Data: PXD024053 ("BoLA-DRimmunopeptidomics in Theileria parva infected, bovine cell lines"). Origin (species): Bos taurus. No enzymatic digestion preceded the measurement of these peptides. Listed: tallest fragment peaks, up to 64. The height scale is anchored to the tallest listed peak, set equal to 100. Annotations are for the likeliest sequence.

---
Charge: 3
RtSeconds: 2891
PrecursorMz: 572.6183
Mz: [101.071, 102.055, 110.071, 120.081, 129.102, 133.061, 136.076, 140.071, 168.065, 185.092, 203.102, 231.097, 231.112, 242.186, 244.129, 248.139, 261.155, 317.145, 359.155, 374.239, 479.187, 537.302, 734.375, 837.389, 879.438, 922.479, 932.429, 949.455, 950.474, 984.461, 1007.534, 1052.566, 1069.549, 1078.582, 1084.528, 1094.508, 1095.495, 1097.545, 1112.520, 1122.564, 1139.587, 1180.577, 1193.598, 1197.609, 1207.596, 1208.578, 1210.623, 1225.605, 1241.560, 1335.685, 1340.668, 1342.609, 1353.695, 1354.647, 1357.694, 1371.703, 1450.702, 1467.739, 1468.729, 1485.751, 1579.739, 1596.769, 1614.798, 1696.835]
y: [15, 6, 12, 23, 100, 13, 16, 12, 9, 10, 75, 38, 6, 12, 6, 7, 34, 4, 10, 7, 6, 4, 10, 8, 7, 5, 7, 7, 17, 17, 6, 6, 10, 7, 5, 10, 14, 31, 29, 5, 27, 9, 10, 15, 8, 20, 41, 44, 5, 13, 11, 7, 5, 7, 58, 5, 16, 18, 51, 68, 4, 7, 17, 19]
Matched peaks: 203.102 a2 | 1485.751 y12 | 1357.694 y11 | 1468.729 y12-NH3 | 1210.623 y10 | 231.097 b2 | 261.155 y2 | 1139.587 y9 | 120.081 imm F | 1467.739 y12-H2O | 1614.798 y13 | 136.076 imm Y | 101.071 imm Q | 133.061 y1 | 242.186 int IK | 1340.668 y11-NH3 | 359.155 b3 | 1193.598 y10-NH3 | 734.375 y12-H2O 2+ | 1596.769 y13-H2O | 374.239 y3 | 1342.609 b11 | 244.129 y2-NH3 | 102.055 imm E | 1122.564 y9-NH3 | 537.302 y4
Possible identities: {"TEQFASMRDLYIKN": 0.99}
Modifications: none | Chemical formula: C75H118N20O24S | Theoretical neutral mass: 1714.8349 Da | Bond coverage: 9 of 13 | Neutral mass: 1714.833 Da